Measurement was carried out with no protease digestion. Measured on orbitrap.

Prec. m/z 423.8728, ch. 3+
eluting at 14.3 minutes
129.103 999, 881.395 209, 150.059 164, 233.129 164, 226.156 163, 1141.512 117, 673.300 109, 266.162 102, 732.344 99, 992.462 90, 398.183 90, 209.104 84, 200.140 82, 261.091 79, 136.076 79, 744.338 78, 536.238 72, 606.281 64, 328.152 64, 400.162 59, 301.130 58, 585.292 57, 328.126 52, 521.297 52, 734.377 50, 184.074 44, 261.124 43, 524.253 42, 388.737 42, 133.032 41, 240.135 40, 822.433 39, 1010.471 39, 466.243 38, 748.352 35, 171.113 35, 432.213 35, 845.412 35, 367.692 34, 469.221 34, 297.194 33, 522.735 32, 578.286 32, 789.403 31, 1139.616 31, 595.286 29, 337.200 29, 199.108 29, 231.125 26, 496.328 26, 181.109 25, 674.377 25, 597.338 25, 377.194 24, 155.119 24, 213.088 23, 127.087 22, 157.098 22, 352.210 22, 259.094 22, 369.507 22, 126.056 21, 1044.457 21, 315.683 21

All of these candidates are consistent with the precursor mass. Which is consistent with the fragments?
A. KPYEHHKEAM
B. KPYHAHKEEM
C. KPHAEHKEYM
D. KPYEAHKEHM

Answer: B
Number of matched b and y ions: 6 for A, 11 for B, 5 for C and 6 for D.

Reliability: 99%
Identified fragments: 136.076 [imm. Y]; 150.059 [y1]; 226.156 [b2]; 261.091 [y2-18]; 328.152 [y5-18^2]; 337.200 [AHK internal]; 367.692 [b6^2]; 398.183 [PYH internal]; 466.243 [AHKE internal]; 469.221 [PYHA internal]; 522.735 [y8^2]; 536.238 [y4]; 606.281 [PYHAH internal]; 673.300 [y5]; 734.377 [b6]; 744.338 [y6]; 881.395 [y7]; 1044.457 [y8]; 1141.512 [y9]